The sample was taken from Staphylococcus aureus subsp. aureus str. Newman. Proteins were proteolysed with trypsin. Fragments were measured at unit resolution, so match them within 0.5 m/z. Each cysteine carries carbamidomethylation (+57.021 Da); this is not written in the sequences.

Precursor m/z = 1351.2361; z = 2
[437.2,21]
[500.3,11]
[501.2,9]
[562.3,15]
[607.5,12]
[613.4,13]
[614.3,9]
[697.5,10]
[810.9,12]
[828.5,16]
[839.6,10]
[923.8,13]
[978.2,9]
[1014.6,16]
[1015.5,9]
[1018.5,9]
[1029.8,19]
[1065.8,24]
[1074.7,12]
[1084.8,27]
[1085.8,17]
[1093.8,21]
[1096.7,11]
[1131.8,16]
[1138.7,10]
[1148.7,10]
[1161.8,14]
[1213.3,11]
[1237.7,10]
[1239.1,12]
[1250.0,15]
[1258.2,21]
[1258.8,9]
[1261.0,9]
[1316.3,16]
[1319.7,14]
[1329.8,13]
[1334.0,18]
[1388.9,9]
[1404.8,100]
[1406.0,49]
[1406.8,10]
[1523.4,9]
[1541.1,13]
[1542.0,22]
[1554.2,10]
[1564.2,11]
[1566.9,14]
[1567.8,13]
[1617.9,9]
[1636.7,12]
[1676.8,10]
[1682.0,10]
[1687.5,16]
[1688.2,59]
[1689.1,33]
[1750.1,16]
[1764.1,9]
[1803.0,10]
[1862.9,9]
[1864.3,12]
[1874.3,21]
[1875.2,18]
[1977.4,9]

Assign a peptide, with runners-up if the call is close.
ADTIDQALADFK(+8.01)PEIIINQITDLK(+8.01) 0.99

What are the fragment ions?
697.5 b7-H2O; 828.5 b8; 839.6 y7; 1014.6 b10; 1015.5 b10+i; 1029.8 y18²⁺; 1065.8 y9; 1093.8 y19²⁺; 1161.8 b11 or y10-NH3; 1404.8 y12; 1406.0 y12+i; 1541.1 y13; 1688.2 y14; 1689.1 y14+i; 1750.1 b16; 1803.0 y15; 1862.9 b17; 1874.3 y16; 1875.2 y16+i

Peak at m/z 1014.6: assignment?
The ion at m/z 1014.6 is b10, corresponding to the first 10 residues (ADTIDQALAD), charge 1+.

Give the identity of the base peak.
The signal at m/z 1404.8 corresponds to y12, namely the last 12 residues (PEIIINQITDLK), charge 1+.